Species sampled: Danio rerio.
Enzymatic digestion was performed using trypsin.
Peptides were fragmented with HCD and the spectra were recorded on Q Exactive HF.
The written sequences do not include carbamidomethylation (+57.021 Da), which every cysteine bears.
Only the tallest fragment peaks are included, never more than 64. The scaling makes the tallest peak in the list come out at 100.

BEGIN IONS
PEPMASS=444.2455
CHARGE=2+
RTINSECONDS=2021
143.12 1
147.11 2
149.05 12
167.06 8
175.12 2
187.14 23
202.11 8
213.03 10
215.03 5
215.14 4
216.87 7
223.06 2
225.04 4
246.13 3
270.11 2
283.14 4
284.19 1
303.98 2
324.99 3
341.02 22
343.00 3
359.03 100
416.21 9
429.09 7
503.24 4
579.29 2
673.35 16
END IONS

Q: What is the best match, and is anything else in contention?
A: TLGLSPGDK
Reliability: 99%
Could also be: none

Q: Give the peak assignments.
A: a2 = 187.14; y7 = 673.35; y4 = 416.21; b2 = 215.14; y5 = 503.24; y1 = 147.11; int. PGD = 270.11

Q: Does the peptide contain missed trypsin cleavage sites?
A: Zero.

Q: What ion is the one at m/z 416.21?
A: m/z 416.21 is labelled y4, which refers to the last 4 residues (PGDK), charge 1+.

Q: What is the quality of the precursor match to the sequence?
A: theoretical_mz=444.2453; error=+0.5 ppm.

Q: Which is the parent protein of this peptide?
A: NAD-dependent protein deacetylase sirtuin-2 (sirt2, Q7ZVK3), residues 47 to 55.